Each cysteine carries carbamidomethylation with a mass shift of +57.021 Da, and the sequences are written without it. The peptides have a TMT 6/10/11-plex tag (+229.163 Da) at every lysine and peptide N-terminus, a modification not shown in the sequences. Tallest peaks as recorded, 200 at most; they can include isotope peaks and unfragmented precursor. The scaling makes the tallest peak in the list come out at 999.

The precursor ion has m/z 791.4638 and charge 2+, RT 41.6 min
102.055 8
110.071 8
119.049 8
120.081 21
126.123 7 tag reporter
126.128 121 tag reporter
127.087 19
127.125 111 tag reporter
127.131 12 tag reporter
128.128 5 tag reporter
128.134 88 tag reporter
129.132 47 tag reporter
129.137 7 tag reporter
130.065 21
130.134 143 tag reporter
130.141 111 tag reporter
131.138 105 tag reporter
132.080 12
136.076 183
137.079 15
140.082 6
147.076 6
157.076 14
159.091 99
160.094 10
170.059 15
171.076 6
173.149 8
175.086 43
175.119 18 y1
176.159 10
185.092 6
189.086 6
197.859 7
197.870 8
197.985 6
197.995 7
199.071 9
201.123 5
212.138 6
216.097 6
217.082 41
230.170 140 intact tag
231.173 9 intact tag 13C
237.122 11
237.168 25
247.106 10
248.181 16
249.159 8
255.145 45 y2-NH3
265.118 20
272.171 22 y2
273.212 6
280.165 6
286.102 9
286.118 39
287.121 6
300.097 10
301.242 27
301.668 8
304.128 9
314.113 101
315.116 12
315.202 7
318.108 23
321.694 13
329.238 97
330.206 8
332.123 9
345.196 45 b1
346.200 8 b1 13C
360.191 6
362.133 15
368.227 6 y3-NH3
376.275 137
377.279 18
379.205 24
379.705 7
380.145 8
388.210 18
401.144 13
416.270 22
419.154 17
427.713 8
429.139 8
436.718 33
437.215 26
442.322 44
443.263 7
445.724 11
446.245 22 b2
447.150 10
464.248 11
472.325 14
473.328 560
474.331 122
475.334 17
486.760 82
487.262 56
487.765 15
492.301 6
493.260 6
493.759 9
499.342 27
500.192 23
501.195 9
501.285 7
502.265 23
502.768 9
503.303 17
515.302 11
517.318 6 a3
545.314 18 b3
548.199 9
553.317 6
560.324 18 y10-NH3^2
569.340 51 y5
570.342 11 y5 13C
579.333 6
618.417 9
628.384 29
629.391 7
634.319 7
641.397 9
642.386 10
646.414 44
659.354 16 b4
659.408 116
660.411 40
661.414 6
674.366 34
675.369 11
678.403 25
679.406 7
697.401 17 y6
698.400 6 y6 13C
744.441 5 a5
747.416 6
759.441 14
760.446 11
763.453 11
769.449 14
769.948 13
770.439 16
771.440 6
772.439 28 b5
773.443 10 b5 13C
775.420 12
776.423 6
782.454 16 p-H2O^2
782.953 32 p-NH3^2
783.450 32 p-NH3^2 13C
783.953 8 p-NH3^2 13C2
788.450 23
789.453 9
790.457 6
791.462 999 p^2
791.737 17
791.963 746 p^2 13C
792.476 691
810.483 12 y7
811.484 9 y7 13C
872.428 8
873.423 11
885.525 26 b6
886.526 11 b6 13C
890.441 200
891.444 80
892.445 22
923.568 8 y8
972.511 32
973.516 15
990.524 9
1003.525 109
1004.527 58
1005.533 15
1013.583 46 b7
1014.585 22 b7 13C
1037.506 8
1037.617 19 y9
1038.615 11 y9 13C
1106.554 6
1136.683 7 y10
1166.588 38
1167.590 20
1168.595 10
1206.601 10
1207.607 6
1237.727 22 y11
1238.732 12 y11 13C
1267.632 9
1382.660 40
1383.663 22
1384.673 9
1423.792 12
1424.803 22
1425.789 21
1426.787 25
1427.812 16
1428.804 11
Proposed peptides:
- DTVNLLQPSLPR (high)
PTMs: only the fixed ones | Precursor error: +2.6 ppm | Explained intensity: 42% | Backbone bonds with an ion: 9 of 11 | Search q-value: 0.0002 | Neutral mass: 1580.913 Da

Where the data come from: Sample from Oceanidesulfovibrio marinus. Experimental condition: run type: fraction series; strain: CS1; material: cells. Cleaved with trypsin. Which instrument and fragmentation? Q Exactive Plus and HCD.